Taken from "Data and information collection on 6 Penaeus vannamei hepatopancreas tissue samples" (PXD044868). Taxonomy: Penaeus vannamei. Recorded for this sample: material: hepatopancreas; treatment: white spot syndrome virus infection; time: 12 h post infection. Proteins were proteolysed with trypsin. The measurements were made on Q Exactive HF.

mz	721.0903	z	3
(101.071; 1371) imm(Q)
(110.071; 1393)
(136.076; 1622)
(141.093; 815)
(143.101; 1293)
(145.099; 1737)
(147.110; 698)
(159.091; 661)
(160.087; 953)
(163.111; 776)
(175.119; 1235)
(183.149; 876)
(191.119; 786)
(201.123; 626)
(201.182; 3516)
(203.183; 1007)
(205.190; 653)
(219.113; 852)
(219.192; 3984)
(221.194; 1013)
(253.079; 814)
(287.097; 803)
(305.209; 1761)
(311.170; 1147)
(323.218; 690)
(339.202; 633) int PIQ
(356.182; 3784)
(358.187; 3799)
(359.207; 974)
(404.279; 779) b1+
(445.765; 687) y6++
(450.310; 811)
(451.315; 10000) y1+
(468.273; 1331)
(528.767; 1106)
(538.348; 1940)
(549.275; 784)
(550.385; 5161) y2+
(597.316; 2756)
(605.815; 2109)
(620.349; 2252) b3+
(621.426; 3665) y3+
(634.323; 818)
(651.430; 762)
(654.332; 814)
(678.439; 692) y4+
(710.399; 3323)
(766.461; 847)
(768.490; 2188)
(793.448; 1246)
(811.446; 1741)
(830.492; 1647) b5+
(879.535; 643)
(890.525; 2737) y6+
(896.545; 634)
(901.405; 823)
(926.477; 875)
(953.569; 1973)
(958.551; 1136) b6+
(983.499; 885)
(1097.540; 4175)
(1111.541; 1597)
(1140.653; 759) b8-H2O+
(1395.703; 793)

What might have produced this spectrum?
(+304.21)-VSEPIQVTLPDGAVK(+304.21) (secure)

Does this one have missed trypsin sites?
None were missed.

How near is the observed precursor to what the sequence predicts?
Theory gives m/z 721.0945; the error is then -5.8 ppm.

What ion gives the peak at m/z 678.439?
m/z 678.439 = y4+; the last 4 residues (GAVK), charge 1+.